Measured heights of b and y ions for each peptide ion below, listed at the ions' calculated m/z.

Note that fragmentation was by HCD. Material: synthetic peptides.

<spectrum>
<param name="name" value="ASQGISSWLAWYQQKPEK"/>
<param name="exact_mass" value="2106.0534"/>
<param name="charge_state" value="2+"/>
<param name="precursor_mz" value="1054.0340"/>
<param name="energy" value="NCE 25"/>
<mz_array>344.156 373.208 457.241 501.303 544.273 629.362 631.305 757.420 817.384 825.917 882.459 910.970 920.484 930.468 974.999 1001.505 1018.515 1106.563 1177.600 1187.584 1290.684 1350.648 1476.763 1478.706 1563.795 1650.828 1734.860 1820.933</mz_array>
<intensity_array>34 90 24 21 11 15 8 25 16 34 9 35 62 16 30 16 15 65 100 19 49 10 30 3 27 68 17 4</intensity_array>
<annotation>"b_4" "y_3" "b_5" "y_4" "b_6" "y_5" "b_7" "y_6" "b_8" "y_13^2+" "y_14^2+" "y_15^2+" "y_7" "b_9" "y_16^2+" "b_10" "y_17^2+" "y_8" "y_9" "b_11" "y_10" "b_12" "y_11" "b_13" "y_12" "y_13" "b_15" "y_15"</annotation>
</spectrum>

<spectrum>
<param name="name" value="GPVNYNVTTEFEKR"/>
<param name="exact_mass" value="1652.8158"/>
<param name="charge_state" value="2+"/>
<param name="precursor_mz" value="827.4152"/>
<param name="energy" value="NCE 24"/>
<mz_array>155.081 175.119 254.150 303.214 368.193 432.257 531.256 562.291 579.325 643.822 645.299 700.844 708.367 744.367 750.378 798.904 809.415 845.415 910.463 1009.531 1075.505 1123.574 1286.638 1351.616 1400.680 1479.711 1499.749</mz_array>
<intensity_array>24 32 19 25 29 7 24 3 18 13 7 90 13 19 16 20 34 7 100 39 5 88 46 6 37 12 12</intensity_array>
<annotation>"b_2" "y_1" "b_3" "y_2" "b_4" "y_3" "b_5" "y_9^2+" "y_4" "y_10^2+" "b_6" "y_11^2+" "y_5" "b_7" "y_12^2+" "y_13^2+" "y_6" "b_8" "y_7" "y_8" "b_10" "y_9" "y_10" "b_12" "y_11" "b_13" "y_12"</annotation>
</spectrum>

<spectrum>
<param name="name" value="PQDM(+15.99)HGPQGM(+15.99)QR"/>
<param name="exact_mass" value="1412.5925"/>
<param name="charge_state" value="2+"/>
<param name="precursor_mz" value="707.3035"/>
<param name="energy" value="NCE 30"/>
<mz_array>175.119 226.119 341.146 507.234 537.234 594.748 625.240 732.346 789.367 926.426</mz_array>
<intensity_array>21 19 65 14 47 48 53 71 100 16</intensity_array>
<annotation>"y_1" "b_2" "b_3" "y_4" "y_9^2+" "y_10^2+" "b_5" "y_6" "y_7" "y_8"</annotation>
</spectrum>

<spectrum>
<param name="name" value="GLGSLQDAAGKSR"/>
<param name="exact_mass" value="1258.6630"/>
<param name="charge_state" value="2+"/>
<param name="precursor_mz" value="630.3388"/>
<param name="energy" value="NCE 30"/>
<mz_array>171.113 175.119 228.134 262.151 315.166 390.246 416.717 428.250 447.267 473.259 516.775 518.305 545.286 556.309 589.342 601.828 671.336 704.369 742.373 832.427 945.511 1032.543 1089.565</mz_array>
<intensity_array>21 8 12 19 21 5 10 12 24 24 24 27 89 1 53 10 5 72 2 100 39 13 39</intensity_array>
<annotation>"b_2" "y_1" "b_3" "y_2" "b_4" "y_3" "y_8^2+" "b_5" "y_4" "y_9^2+" "y_10^2+" "y_5" "y_11^2+" "b_6" "y_6" "y_12^2+" "b_7" "y_7" "b_8" "y_8" "y_9" "y_10" "y_11"</annotation>
</spectrum>

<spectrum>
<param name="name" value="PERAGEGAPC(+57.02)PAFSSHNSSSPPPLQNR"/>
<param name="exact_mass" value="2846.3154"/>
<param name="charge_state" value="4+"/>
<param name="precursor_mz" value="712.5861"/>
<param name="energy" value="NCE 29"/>
<mz_array>175.119 227.103 289.162 314.182 349.167 362.709 384.685 411.235 433.212 454.751 511.262 513.227 530.305 589.262 597.272 608.299 618.273 627.357 640.305 667.334 693.994 697.326 724.410 754.366 768.363 821.463 827.900 863.419 883.389 908.495 911.945 926.905 991.961 995.527 1013.937 1025.447 1040.487 1082.559 1196.602</mz_array>
<intensity_array>4 3 2 3 4 17 15 42 12 2 2 15 3 2 3 6 2 27 7 4 12 14 32 7 100 38 12 7 5 9 95 3 8 5 7 8 9 5 6</intensity_array>
<annotation>"y_1" "b_2" "y_2" "y_5^2+" "b_7^2+" "y_6^2+" "b_8^2+" "y_7^2+" "b_9^2+" "y_8^2+" "b_5" "b_10^2+" "y_4" "b_17^3+" "b_12^2+" "y_17^3+" "b_18^3+" "y_5" "b_6" "y_12^2+" "y_19^3+" "b_7" "y_6" "y_14^2+" "b_8" "y_7" "y_15^2+" "y_16^2+" "b_17^2+" "y_8" "y_17^2+" "b_18^2+" "y_18^2+" "y_9" "b_20^2+" "b_10" "y_19^2+" "y_10" "y_11"</annotation>
</spectrum>

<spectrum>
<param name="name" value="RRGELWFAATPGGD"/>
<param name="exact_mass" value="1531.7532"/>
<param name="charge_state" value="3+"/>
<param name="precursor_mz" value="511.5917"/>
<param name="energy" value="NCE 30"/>
<mz_array>134.045 191.066 248.088 313.210 345.140 446.188 473.256 508.775 544.293 594.817 671.854 700.365 1087.580</mz_array>
<intensity_array>27 19 7 2 99 5 11 30 65 100 33 22 3</intensity_array>
<annotation>"y_1" "y_2" "y_3" "b_2" "y_4" "y_5" "b_7^2+" "b_8^2+" "b_9^2+" "b_10^2+" "b_12^2+" "b_13^2+" "b_9"</annotation>
</spectrum>

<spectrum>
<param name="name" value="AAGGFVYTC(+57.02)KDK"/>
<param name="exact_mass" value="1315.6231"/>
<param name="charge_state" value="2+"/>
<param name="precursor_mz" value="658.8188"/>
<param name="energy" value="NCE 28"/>
<mz_array>143.081 147.113 200.103 257.124 404.193 503.261 530.760 550.265 559.271 587.782 623.300 651.313 814.376 913.445 1060.513 1117.535 1174.556</mz_array>
<intensity_array>27 27 10 19 34 24 11 25 17 99 53 42 100 70 21 19 29</intensity_array>
<annotation>"b_2" "y_1" "b_3" "b_4" "b_5" "b_6" "y_8^2+" "y_4" "y_9^2+" "y_10^2+" "y_11^2+" "y_5" "y_6" "y_7" "y_8" "y_9" "y_10"</annotation>
</spectrum>

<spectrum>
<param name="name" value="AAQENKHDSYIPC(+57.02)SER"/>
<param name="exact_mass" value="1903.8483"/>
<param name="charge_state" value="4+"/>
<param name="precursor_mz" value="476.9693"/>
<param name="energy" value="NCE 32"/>
<mz_array>136.074 143.081 175.119 196.100 271.140 304.162 324.642 381.184 382.172 390.193 391.194 400.183 447.707 491.223 514.226 551.224 563.745 572.755 629.297 642.321 648.277 761.361 779.379 894.406 981.438 1126.483 1144.502 1257.586</mz_array>
<intensity_array>12 15 18 1 7 6 59 1 1 1 54 3 14 30 2 62 20 37 11 1 100 3 1 1 3 1 4 1</intensity_array>
<annotation>"imm. Y" "b_2" "y_1" "y_3^2+" "b_3" "y_2" "y_5^2+" "y_6^2+" "b_10^3+" "b_7^2+" "y_3" "b_4" "b_8^2+" "b_9^2+" "b_5" "y_4" "y_9^2+" "b_10^2+" "b_11^2+" "b_6" "y_5" "y_6" "b_7" "b_8" "b_9" "y_9" "b_10" "b_11"</annotation>
</spectrum>

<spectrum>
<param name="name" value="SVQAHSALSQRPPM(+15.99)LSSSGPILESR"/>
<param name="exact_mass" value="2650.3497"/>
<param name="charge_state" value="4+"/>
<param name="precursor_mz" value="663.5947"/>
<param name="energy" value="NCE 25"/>
<mz_array>175.119 187.108 252.642 262.151 315.166 341.169 357.711 386.222 389.207 391.194 397.711 429.738 441.227 473.254 502.921 504.278 523.262 540.616 548.291 569.626 583.307 598.637 610.294 617.362 631.834 646.655 657.682 679.006 680.360 681.331 695.356 714.414 753.878 771.436 794.416 797.409 810.420 822.424 826.420 853.936 855.446 858.468 881.448 885.962 897.452 929.478 940.968 945.500 969.479 1032.532 1074.547</mz_array>
<intensity_array>5 15 4 18 4 2 100 24 3 41 5 8 6 6 33 74 4 12 3 41 32 2 5 22 5 3 11 6 3 9 4 65 53 33 11 3 41 15 5 31 6 24 4 4 15 10 9 32 48 7 6</intensity_array>
<annotation>"y_1" "b_2" "y_4^2+" "y_2" "b_3" "b_7^2+" "y_6^2+" "y_7^2+" "b_11^3+" "y_3" "b_8^2+" "y_8^2+" "b_9^2+" "y_9^2+" "b_14^3+" "y_4" "b_5" "b_15^3+" "y_15^3+" "b_16^3+" "b_11^2+" "b_17^3+" "b_6" "y_5" "b_12^2+" "b_19^3+" "y_18^3+" "b_20^3+" "b_13^2+" "b_7" "y_13^2+" "y_6" "b_14^2+" "y_7" "b_8" "b_23^3+" "b_15^2+" "y_23^3+" "b_24^3+" "b_16^2+" "y_24^3+" "y_8" "b_9" "y_16^2+" "b_17^2+" "y_17^2+" "b_18^2+" "y_9" "b_19^2+" "y_10" "b_21^2+"</annotation>
</spectrum>

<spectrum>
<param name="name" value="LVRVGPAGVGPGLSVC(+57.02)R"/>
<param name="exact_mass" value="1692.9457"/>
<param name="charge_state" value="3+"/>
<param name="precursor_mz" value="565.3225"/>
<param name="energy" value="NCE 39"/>
<mz_array>175.119 213.160 261.129 263.179 311.705 335.150 347.224 369.261 375.735 394.708 423.219 425.269 434.218 453.780 468.329 521.250 525.351 585.308 622.404 634.334 691.356 693.441 741.404 750.462 760.424 788.408 790.938 845.430 849.531 906.552 944.498 1001.520 1060.626 1072.557</mz_array>
<intensity_array>25 3 1 1 2 12 2 12 5 33 3 1 18 1 3 99 12 1 1 34 100 10 4 100 1 53 1 45 15 25 2 2 4 1</intensity_array>
<annotation>"y_1" "b_2" "y_4^2+" "b_5^2+" "b_6^2+" "y_2" "b_7^2+" "b_3" "b_8^2+" "y_7^2+" "y_8^2+" "b_9^2+" "y_3" "b_10^2+" "b_4" "y_4" "b_5" "y_12^2+" "b_6" "y_5" "y_6" "b_7" "y_15^2+" "b_8" "b_16^2+" "y_7" "y_16^2+" "y_8" "b_9" "b_10" "y_9" "y_10" "b_12" "y_11"</annotation>
</spectrum>

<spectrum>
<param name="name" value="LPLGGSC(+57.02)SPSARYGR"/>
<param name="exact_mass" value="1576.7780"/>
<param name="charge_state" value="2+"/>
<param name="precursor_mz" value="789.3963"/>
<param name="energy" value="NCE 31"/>
<mz_array>175.119 211.144 232.140 324.228 381.250 395.204 438.271 447.233 525.303 527.248 551.305 570.764 599.275 622.342 627.786 673.830 684.328 685.334 702.340 709.374 732.854 772.366 806.427 893.459 1053.489 1140.521 1183.589 1197.543 1254.564 1346.652 1367.648 1403.674</mz_array>
<intensity_array>15 36 5 6 5 13 2 3 3 3 2 4 6 2 18 1 17 6 3 1 100 19 12 8 4 2 5 3 10 1 5 7</intensity_array>
<annotation>"y_1" "b_2" "y_2" "b_3" "b_4" "y_3" "b_5" "y_8^2+" "b_6" "y_9^2+" "y_4" "y_10^2+" "y_11^2+" "y_5" "y_12^2+" "b_13^2+" "y_13^2+" "b_7" "b_14^2+" "y_6" "y_14^2+" "b_8" "y_7" "y_8" "y_9" "y_10" "b_12" "y_11" "y_12" "b_13" "y_13" "b_14"</annotation>
</spectrum>

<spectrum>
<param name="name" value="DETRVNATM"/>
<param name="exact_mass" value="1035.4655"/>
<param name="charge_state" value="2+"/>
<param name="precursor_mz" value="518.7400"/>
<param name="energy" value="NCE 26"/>
<mz_array>150.058 245.077 251.106 322.143 346.124 358.172 393.691 444.215 502.226 535.254 601.294 691.356 715.337 786.374 792.403 887.422</mz_array>
<intensity_array>100 20 62 4 2 12 26 26 10 1 13 4 28 87 18 71</intensity_array>
<annotation>"y_1" "b_2" "y_2" "y_3" "b_3" "b_6^2+" "b_7^2+" "b_8^2+" "b_4" "y_5" "b_5" "y_6" "b_6" "b_7" "y_7" "b_8"</annotation>
</spectrum>

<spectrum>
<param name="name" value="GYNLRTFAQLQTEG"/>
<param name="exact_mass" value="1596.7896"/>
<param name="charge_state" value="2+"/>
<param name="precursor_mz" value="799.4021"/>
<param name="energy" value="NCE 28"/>
<mz_array>205.082 221.092 306.130 335.135 434.188 448.219 526.270 547.272 582.812 604.320 646.841 689.360 697.365 705.368 852.436 923.473 1051.532 1164.616 1292.675 1393.722</mz_array>
<intensity_array>7 7 43 7 17 5 20 10 25 15 14 7 29 9 26 42 100 87 72 9</intensity_array>
<annotation>"y_2" "b_2" "y_3" "b_3" "y_4" "b_4" "b_9^2+" "y_5" "b_10^2+" "b_5" "b_11^2+" "y_12^2+" "b_12^2+" "b_6" "b_7" "b_8" "b_9" "b_10" "b_11" "b_12"</annotation>
</spectrum>

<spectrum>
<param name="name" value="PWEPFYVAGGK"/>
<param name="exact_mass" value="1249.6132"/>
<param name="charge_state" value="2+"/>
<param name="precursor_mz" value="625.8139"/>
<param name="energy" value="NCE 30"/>
<mz_array>147.113 204.134 261.156 284.139 332.193 413.182 419.727 431.261 594.325 838.446 967.488 1153.568</mz_array>
<intensity_array>32 6 16 90 25 52 9 12 13 100 44 17</intensity_array>
<annotation>"y_1" "y_2" "y_3" "b_2" "y_4" "b_3" "y_8^2+" "y_5" "y_6" "y_8" "y_9" "y_10"</annotation>
</spectrum>